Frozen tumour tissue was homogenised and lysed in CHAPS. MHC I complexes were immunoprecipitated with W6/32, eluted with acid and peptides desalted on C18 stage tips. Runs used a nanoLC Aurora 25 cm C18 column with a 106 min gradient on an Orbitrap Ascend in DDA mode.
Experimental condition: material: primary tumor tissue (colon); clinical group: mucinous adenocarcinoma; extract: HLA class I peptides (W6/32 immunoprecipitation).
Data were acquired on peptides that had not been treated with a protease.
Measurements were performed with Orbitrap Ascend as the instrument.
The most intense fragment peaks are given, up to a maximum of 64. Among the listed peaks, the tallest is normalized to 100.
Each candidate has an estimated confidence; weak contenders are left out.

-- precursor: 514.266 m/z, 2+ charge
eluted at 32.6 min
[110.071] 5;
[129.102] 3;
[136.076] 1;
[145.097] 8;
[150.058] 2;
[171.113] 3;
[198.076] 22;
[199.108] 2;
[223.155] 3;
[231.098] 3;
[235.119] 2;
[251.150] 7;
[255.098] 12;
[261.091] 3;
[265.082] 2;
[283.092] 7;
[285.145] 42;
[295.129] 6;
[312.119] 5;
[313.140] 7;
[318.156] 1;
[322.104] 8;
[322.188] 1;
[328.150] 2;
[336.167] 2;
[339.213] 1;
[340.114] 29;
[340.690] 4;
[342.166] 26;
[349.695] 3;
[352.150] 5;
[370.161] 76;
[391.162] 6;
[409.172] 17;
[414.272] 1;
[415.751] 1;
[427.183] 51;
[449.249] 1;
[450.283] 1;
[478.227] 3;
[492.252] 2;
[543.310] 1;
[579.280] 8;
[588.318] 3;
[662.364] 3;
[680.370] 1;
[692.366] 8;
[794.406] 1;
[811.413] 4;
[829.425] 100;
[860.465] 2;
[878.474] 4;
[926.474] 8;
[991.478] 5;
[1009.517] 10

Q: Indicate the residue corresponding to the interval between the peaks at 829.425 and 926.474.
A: Observed difference: 97.049. Matching residue: proline (P). Residue mass: 97.053.

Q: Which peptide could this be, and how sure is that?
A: TPHLAKTEM
Match probability: 99%
Not ruled out: none close

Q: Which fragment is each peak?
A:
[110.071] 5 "H immonium";
[129.102] 3 "unassigned";
[136.076] 1 "unassigned";
[145.097] 8 "unassigned";
[150.058] 2 "y1";
[171.113] 3 "a2";
[198.076] 22 "unassigned";
[199.108] 2 "b2";
[223.155] 3 "unassigned";
[231.098] 3 "unassigned";
[235.119] 2 "unassigned";
[251.150] 7 "unassigned";
[255.098] 12 "unassigned";
[261.091] 3 "y2-H2O";
[265.082] 2 "unassigned";
[283.092] 7 "unassigned";
[285.145] 42 "unassigned";
[295.129] 6 "unassigned";
[312.119] 5 "unassigned";
[313.140] 7 "unassigned";
[318.156] 1 "b3-H2O";
[322.104] 8 "unassigned";
[322.188] 1 "internal HLA";
[328.150] 2 "unassigned";
[336.167] 2 "b3";
[339.213] 1 "unassigned";
[340.114] 29 "unassigned";
[340.690] 4 "unassigned";
[342.166] 26 "unassigned";
[349.695] 3 "unassigned";
[352.150] 5 "unassigned";
[370.161] 76 "unassigned";
[391.162] 6 "unassigned";
[409.172] 17 "unassigned";
[414.272] 1 "internal LAKT";
[415.751] 1 "unassigned";
[427.183] 51 "unassigned";
[449.249] 1 "b4";
[450.283] 1 "internal HLAK";
[478.227] 3 "unassigned";
[492.252] 2 "unassigned";
[543.310] 1 "unassigned";
[579.280] 8 "y5";
[588.318] 3 "unassigned";
[662.364] 3 "unassigned";
[680.370] 1 "unassigned";
[692.366] 8 "y6";
[794.406] 1 "unassigned";
[811.413] 4 "y7-H2O";
[829.425] 100 "y7";
[860.465] 2 "b8-H2O";
[878.474] 4 "b8";
[926.474] 8 "y8";
[991.478] 5 "unassigned";
[1009.517] 10 "unassigned"

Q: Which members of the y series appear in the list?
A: y1, y5, y6, y7 and y8.